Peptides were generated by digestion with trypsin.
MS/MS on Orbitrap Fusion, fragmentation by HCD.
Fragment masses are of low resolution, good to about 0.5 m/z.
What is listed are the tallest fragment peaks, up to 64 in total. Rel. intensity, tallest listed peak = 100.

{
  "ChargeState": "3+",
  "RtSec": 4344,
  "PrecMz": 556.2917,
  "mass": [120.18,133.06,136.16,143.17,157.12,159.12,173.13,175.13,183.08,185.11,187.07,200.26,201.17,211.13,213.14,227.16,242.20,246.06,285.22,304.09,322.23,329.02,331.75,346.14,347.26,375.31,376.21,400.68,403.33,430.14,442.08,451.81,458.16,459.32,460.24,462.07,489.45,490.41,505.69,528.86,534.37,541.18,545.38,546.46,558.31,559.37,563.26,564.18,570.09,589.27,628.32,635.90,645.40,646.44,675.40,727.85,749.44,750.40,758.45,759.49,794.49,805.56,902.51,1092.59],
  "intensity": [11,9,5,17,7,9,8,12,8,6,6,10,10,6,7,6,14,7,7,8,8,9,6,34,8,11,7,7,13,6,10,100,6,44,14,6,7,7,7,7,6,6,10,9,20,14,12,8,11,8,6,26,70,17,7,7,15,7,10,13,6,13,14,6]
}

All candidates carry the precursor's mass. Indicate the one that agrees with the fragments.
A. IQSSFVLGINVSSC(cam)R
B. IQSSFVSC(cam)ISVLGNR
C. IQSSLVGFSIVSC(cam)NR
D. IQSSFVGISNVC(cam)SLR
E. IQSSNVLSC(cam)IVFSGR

Pick B, IQSSFVSC(cam)ISVLGNR. Series b and y, matched ions: 5 for A, 11 for B, 6 for C, 5 for D and 3 for E.

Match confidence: 99%
Peak assignments:
120.18: imm F
157.12: y1-H2O
175.13: y1
242.20: b2
346.14: y3
375.31: b7^2
459.32: y4
460.24: y4 13C
545.38: b5-H2O
558.31: y5
563.26: b5
628.32: y6-NH3
645.40: y6
646.44: y6 13C
749.44: b7
750.40: b7 13C
758.45: y7
1092.59: b10-NH3